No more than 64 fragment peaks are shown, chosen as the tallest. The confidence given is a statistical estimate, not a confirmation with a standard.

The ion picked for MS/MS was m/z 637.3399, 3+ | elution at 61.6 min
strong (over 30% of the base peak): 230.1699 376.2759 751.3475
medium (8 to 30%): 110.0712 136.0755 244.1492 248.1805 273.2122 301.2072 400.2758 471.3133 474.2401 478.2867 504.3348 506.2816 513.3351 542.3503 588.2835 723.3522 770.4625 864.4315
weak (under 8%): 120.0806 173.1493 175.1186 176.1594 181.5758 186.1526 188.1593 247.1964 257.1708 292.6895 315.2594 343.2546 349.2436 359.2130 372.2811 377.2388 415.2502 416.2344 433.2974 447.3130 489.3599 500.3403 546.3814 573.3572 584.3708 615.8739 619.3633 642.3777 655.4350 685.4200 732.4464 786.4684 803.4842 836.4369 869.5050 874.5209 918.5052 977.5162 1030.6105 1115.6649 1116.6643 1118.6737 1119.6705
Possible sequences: {"[TMT6plex]-EDNYIIM[Oxidation]TTAHK[TMT6plex]": "99%"}
Formula: C78[13C]8H138N18[15N]2O26S; Calculated mass: 1909.0021 Da; Error: -2.2 ppm; Matched intensity: 52%; Bonds covered: 11 of 11; Source protein: Endoplasmic reticulum lectin 1 (Erlec1, Q8VEH8); Residues: 63-74; Species: Mus musculus; Neutral mass: 1908.998 Da; Order taken from the database: none
Annotation: intact tag at 230.1699; y1 at 376.2759; b4 at 751.3475; b3 at 588.2835; imm H at 110.0712; b5 at 864.4315; imm Y at 136.0755; a4 at 723.3522; y2 at 513.3351; b2 at 474.2401; y3 at 584.3708; y2^2 at 257.1708; b1 at 359.2130; a5 at 836.4369; y5 at 786.4684; b6 at 977.5162; y4 at 685.4200; y3^2 at 292.6895; y6-CH4SO at 869.5050
Likely co-fragmented peptide: [TMT6plex]-AVAALDGAK[TMT6plex]/2 at m/z 637.40, with b2 at 400.2758; y2 at 447.3130; b3 at 471.3133; y3 at 504.3348; b4 at 542.3503; y4 at 619.3633; b5 at 655.4350; y5 at 732.4464; b6 at 770.4625; y6 at 803.4842; y7 at 874.5209

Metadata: Sample species: Mus musculus. Sample details: strain: C57BL/6J background; material: hippocampus; time: postnatal day 20; extract: total proteome (phospho-enrichment flow-through), high-pH reversed-phase fraction; tmt mix: 5 control and 5 Ndr1/2 double knockout hippocampi; fraction: high-pH fraction 4. Digested with trypsin. The peptide ions were fragmented by HCD; the mass spectrometer was Orbitrap Eclipse.